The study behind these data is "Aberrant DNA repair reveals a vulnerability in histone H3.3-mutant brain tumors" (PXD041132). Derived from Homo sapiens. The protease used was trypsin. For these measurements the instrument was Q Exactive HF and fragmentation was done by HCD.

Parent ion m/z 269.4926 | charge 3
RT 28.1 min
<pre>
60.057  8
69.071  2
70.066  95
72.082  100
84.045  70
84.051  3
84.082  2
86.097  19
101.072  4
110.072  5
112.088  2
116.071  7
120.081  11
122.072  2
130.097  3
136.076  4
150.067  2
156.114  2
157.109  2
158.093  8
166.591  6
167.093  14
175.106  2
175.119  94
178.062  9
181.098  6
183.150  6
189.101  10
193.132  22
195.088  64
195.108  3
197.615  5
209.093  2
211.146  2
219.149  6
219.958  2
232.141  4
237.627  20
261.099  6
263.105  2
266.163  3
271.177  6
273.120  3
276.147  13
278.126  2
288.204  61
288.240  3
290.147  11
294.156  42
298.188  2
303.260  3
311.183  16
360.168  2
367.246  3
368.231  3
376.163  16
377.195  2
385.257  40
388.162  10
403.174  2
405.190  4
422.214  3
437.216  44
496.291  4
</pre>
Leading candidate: GHVQPIR (probable)
Theoretical neutral mass: 805.4559 Da | Precursor error: +0.1 ppm | Matched intensity: 74% | Bonds covered: 5 of 6
What each peak is: 70.066 = P immonium | 72.082 = V immonium | 84.045 = Q-17 immonium | 86.097 = L/I immonium | 101.072 = Q immonium | 110.072 = H immonium | 112.088 = R-17 immonium | 157.109 = y1-18 | 158.093 = y1-17 | 167.093 = a2 | 175.119 = y1 | 183.150 = PI-28 internal | 193.132 = y3^2 | 195.088 = b2 | 211.146 = PI internal | 266.163 = a3 | 271.177 = y2-17 | 276.147 = b3-18 | 288.204 = y2 | 294.156 = b3 | 367.246 = y3-18 | 368.231 = y3-17 | 385.257 = y3 | 405.190 = b4-17 | 422.214 = b4 | 496.291 = y4-17